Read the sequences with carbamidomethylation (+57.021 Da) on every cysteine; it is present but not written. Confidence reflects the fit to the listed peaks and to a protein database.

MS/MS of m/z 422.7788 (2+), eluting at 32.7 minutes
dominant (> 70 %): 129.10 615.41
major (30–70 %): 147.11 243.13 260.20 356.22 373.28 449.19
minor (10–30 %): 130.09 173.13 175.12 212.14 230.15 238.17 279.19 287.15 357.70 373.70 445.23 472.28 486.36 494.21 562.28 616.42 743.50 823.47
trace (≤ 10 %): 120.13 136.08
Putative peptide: TKEIILK
Confidence: high
Modified residues: none; Chemical formula: C39H73N9O11; Share of listed intensity explained: 68%; Bond coverage: 6 of 6; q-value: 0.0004; Residues whose order the peaks leave open: none
Annotated peaks: y1 (147.11), y2 (260.20), y3 (373.28), y4 (486.36), y5 (615.41), y6 (743.50), b2 (230.15), b4 (472.28), y1-H2O (129.10), y1-NH3 (130.09), b2-H2O (212.14), EI internal (243.13), EII internal (356.22)

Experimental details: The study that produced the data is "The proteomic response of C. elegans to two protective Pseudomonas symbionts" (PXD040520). Source species: Caenorhabditis elegans. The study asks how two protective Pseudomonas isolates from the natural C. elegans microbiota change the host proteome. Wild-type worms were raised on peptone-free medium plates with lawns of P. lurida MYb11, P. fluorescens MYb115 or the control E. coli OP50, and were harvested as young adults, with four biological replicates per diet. Recorded for this sample: material: whole body; genotype: wild type; treatment: Escherichia coli OP50 (control); time: 12 h post L4 (young adult); medium: peptone-free medium plates. Enzymatic digestion was performed using trypsin. These are HCD spectra acquired on Orbitrap Fusion Lumos.